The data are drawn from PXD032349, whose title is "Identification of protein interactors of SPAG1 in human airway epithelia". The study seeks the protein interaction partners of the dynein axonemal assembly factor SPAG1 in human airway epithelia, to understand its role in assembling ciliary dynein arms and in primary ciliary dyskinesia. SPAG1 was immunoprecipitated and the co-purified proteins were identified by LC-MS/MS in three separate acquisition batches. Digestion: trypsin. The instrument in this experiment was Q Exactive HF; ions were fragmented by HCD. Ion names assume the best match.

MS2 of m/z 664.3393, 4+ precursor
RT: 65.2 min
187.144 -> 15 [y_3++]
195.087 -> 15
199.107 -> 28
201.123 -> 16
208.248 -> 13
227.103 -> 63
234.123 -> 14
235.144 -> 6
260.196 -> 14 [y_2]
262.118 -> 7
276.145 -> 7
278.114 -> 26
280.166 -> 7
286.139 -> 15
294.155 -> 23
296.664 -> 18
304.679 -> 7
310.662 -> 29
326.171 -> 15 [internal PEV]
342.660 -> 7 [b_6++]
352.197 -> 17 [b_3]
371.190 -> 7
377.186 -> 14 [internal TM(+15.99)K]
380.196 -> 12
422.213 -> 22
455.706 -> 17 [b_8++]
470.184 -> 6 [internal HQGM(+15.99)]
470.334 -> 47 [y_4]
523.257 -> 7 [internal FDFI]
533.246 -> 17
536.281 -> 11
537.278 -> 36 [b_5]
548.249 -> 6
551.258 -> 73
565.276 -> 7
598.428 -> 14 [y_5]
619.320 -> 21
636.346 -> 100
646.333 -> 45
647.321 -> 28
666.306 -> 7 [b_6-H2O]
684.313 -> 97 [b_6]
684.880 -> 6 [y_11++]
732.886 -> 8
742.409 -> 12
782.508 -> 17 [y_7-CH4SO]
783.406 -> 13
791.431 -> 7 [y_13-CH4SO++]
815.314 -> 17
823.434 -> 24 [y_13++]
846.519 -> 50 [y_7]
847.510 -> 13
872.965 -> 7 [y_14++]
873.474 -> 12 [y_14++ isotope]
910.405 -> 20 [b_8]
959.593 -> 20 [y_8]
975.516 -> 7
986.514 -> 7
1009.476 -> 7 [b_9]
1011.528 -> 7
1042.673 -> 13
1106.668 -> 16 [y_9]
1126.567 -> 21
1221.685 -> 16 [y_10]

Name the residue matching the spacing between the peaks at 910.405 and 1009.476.
Observed difference: 99.071. Matching residue: valine (V). Residue mass: 99.068.

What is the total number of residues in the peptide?
It contains 22 residues.

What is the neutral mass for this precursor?
Computed: 2653.328 Da. Method: (m/z − 1.00728) × 4.

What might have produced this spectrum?
* TLHQGM(+15.99)PEVYNFDFITM(+15.99)KPILK - 99%